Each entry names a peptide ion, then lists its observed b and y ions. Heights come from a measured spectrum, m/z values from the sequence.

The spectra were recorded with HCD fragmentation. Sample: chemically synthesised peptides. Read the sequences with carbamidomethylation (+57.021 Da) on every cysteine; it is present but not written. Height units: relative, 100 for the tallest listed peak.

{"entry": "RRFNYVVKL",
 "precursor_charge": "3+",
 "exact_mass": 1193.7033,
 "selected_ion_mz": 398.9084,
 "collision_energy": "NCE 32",
 "peakList": {"132.102": [41, "y1"], "157.108": [3, "b2^2"], "260.197": [9, "y2"], "287.664": [20, "b4^2"], "313.210": [2, "b2"], "368.224": [6, "y6^2"], "369.196": [70, "b5^2"], "418.730": [100, "b6^2"], "468.264": [39, "b7^2"], "532.312": [35, "b8^2"], "737.384": [13, "b5"], "836.453": [23, "b6"], "935.521": [4, "b7"]}}

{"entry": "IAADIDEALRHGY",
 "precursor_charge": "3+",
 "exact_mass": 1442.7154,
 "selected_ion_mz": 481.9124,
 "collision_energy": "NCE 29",
 "peakList": {"182.081": [2, "y1"], "185.128": [32, "b2"], "239.103": [5, "y2"], "256.166": [2, "b3"], "358.696": [2, "y6^2"], "371.193": [4, "b4"], "376.162": [11, "y3"], "423.217": [6, "y7^2"], "480.730": [9, "y8^2"], "532.263": [12, "y4"], "537.272": [26, "y9^2"], "594.786": [25, "y10^2"], "630.304": [98, "y11^2"], "645.347": [10, "y5"], "665.823": [100, "y12^2"], "716.384": [12, "y6"], "845.426": [10, "y7"], "960.453": [20, "y8"], "1073.537": [3, "y9"], "1188.564": [2, "y10"]}}

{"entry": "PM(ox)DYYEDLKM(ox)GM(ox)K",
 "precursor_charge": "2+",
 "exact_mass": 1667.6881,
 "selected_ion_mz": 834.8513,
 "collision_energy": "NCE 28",
 "peakList": {"245.095": [100, "b2"], "351.170": [31, "y3"], "360.122": [85, "b3"], "498.205": [38, "y4"], "523.186": [54, "b4"], "626.300": [31, "y5"], "686.249": [31, "b5"], "712.807": [23, "y11^2"], "739.384": [62, "y6"], "786.325": [46, "y12^2"], "815.292": [31, "b6"], "854.411": [38, "y7"], "930.319": [38, "b7"], "983.454": [38, "y8"], "1043.403": [15, "b8"], "1146.517": [54, "y9"], "1171.498": [15, "b9"], "1309.580": [31, "y10"], "1424.607": [38, "y11"]}}

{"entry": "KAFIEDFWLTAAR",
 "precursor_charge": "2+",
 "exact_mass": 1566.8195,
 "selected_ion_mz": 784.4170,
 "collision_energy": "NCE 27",
 "peakList": {"175.119": [13, "y1"], "200.139": [21, "b2"], "246.156": [5, "y2"], "317.193": [11, "y3"], "347.208": [24, "b3"], "418.241": [25, "y4"], "460.292": [32, "b4"], "531.325": [23, "y5"], "589.334": [16, "b5"], "684.851": [4, "y11^2"], "704.361": [23, "b6"], "717.404": [33, "y6"], "720.370": [2, "y12^2"], "851.430": [10, "b7"], "864.473": [49, "y7"], "979.500": [59, "y8"], "1037.509": [7, "b8"], "1108.542": [100, "y9"], "1150.593": [9, "b9"], "1221.626": [54, "y10"], "1251.641": [5, "b10"], "1322.678": [2, "b11"], "1368.695": [74, "y11"], "1393.715": [4, "b12"], "1439.732": [52, "y12"]}}

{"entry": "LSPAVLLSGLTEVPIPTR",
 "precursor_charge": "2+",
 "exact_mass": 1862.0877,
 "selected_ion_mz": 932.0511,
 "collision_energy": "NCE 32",
 "peakList": {"175.119": [12, "y1"], "369.213": [17, "b4"], "373.219": [23, "y3"], "468.282": [36, "b5"], "581.366": [32, "b6"], "583.356": [43, "y5"], "682.425": [20, "y6"], "694.450": [10, "b7"], "811.467": [12, "y7"], "831.993": [8, "y16^2"], "838.503": [5, "b9"], "912.515": [35, "y8"], "1025.599": [16, "y9"], "1082.620": [65, "y10"], "1169.652": [100, "y11"], "1282.737": [67, "y12"], "1377.799": [12, "b14"], "1395.821": [68, "y13"], "1494.889": [14, "y14"], "1565.926": [5, "y15"], "1662.979": [4, "y16"]}}

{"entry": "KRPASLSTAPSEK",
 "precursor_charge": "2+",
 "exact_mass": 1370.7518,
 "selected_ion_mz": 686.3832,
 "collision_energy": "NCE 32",
 "peakList": {"147.113": [25, "y1"], "276.155": [21, "y2"], "285.203": [23, "b2"], "456.767": [9, "b9^2"], "460.240": [98, "y4"], "531.277": [9, "y5"], "613.330": [17, "b12^2"], "622.336": [10, "y12^2"], "912.526": [100, "b9"], "1087.563": [40, "y11"], "1225.654": [18, "b12"], "1243.664": [9, "y12"]}}